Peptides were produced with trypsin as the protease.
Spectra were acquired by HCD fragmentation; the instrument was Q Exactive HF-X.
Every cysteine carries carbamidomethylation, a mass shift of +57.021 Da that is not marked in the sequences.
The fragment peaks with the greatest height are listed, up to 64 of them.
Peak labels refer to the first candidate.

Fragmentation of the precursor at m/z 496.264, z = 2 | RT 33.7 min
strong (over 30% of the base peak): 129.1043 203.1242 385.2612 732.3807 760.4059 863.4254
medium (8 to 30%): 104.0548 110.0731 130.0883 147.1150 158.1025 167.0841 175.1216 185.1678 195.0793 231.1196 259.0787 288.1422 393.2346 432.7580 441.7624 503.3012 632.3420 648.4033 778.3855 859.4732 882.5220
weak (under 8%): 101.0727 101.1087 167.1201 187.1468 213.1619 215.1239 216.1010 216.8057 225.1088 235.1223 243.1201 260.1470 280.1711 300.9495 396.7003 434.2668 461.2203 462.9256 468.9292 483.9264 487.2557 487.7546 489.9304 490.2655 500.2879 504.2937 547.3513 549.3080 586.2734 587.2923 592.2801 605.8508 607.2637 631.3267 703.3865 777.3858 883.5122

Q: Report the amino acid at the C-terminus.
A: Arginine (R)

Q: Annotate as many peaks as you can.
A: 175.1216 -> y1; 385.2612 -> y3; 500.2879 -> y4; 631.3267 -> y5; 732.3807 -> y6; 863.4254 -> y7; 260.1470 -> b2; 607.2637 -> b5; 243.1201 -> b2-NH3; 101.1087 -> a1; 487.2557 -> parent-H2O++; 487.7546 -> parent-NH3++; 104.0548 -> immonium M

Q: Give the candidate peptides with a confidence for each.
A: KMTMDPIR
Conf.: 99%
Probable co-eluting peptide: QM(ox)ITNPHTISSIK (3+, m/z 495.94): 147.1150 -> y1; 434.2668 -> y4; 547.3513 -> y5; 648.4033 -> y6; 882.5220 -> y8